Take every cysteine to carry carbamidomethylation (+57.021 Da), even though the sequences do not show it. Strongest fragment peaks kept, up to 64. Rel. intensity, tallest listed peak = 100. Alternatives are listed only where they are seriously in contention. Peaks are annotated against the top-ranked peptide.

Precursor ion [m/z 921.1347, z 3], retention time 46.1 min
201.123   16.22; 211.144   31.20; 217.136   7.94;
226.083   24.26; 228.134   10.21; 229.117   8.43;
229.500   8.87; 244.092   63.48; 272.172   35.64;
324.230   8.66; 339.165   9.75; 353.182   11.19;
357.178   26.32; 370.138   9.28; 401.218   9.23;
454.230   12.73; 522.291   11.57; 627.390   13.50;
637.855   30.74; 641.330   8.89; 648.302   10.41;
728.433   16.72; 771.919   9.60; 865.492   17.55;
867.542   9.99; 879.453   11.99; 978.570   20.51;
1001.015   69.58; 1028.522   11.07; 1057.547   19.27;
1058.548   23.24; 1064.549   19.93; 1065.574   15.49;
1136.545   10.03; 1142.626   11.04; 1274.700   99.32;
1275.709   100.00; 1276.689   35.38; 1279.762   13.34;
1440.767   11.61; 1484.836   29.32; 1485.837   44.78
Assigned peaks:
mz,ion
272.172,y2
401.218,y3
627.390,y5
728.433,y6
865.492,y7
978.570,y8
1279.762,y11
1001.015,y17(2+)
1057.547,y18(2+)
648.302,b6
370.138,b4-18
324.230,internal-ILP
Rank 1: NADSFILPFTDTCSTILHTIIEPR
ID confidence: strong, 90%
Chemical formula: C123H193N31O39S; Precursor mass error: +1.1 ppm; Intensity explained: 25%; Bonds covered: 9 of 23; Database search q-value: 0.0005; Neutral mass: 2760.382 Da

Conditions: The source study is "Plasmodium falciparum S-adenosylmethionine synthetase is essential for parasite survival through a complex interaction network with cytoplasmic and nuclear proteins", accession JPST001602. Sample details: organism: Plasmodium falciparum; strain: NF54; extract: streptavidin pull-down of biotinylated proteins; method: nanoLC-MS/MS Orbitrap Exploris 480 DDA positive mode. Enzyme: trypsin. Fragmentation = HCD.